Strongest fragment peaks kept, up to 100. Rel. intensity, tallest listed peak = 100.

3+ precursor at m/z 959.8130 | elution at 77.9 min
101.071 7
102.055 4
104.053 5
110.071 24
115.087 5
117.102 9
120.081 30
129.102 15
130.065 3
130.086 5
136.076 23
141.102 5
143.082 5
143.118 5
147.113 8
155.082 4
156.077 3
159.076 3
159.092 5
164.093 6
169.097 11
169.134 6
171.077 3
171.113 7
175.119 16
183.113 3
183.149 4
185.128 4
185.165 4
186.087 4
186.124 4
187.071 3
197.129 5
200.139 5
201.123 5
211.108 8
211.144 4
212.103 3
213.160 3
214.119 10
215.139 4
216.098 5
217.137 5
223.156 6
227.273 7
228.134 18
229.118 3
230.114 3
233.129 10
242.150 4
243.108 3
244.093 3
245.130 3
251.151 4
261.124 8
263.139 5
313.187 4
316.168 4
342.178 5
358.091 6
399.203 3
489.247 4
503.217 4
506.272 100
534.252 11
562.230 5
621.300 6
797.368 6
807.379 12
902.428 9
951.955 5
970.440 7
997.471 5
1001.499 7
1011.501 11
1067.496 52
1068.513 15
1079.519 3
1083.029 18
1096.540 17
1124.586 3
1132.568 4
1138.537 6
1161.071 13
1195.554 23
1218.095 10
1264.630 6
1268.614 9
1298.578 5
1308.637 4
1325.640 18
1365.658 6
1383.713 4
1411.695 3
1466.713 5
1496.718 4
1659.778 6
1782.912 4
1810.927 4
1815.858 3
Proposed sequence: none found
Measured neutral mass: 2876.417 Da

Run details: Digestion was done with trypsin. Which fragmentation method? HCD.